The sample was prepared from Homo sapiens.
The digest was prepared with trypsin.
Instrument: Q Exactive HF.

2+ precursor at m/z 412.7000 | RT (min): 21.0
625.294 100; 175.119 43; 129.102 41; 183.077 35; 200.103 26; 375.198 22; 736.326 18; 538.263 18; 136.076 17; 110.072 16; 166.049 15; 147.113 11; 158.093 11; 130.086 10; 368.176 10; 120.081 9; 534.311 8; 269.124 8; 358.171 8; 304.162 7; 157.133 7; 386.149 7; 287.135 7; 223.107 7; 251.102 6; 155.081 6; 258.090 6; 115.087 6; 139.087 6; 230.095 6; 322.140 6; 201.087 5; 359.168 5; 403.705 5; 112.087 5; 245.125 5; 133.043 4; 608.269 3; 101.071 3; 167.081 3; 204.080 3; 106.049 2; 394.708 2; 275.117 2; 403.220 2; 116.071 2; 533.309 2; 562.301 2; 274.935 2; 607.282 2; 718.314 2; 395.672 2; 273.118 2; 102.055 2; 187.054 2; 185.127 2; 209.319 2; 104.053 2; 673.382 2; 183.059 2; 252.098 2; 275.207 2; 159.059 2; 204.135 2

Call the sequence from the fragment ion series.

For precursor m/z 412.7000 and charge 2+: neutral mass 823.385 Da.

y ions: C-terminus first, starting mass water plus a proton (19.018):
y1 175.119: +156.101 = R
y2 304.162: +129.043 = E
y3 375.198: +71.036 = A
y4 538.263: +163.065 = Y
y5 625.294: +87.031 = S
End of the y ladder to MH+: 199.10 = a gap that fits A + Q (order open)

b ladder as read from the N-terminus, with a proton (1.007) as the base:
b2 200.103: +199.096 = a gap that fits A + Q (order open)
b3 287.135: +87.032 = S

Reading, N- to C-terminus: <gap 199.096>SYAER (unresolved stretches are given as masses).

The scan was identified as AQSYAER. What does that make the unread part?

199.096: AQ, 199.096 by calculation
Peptide mass: 823.382 Da (calculated).

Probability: 0.99
Labelled peaks:
| m/z | ion |
|---|---|
| 175.119 | y1 |
| 304.162 | y2 |
| 375.198 | y3 |
| 538.263 | y4 |
| 625.294 | y5 |
| 200.103 | b2 |
| 287.135 | b3 |
| 158.093 | y1-NH3 |
| 358.171 | y3-NH3 |
| 607.282 | y5-H2O |
| 608.269 | y5-NH3 |
| 736.326 | y6-NH3 |
| 368.176 | y6-H2O^2 |
| 183.077 | b2-NH3 |
| 269.124 | b3-H2O |
| 201.087 | int AE |
| 223.107 | int SY-CO |
| 251.102 | int SY |
| 322.140 | int SYA |
| 101.071 | immonium Q |
| 102.055 | immonium E |
| 112.087 | immonium R-NH3 |
| 136.076 | immonium Y |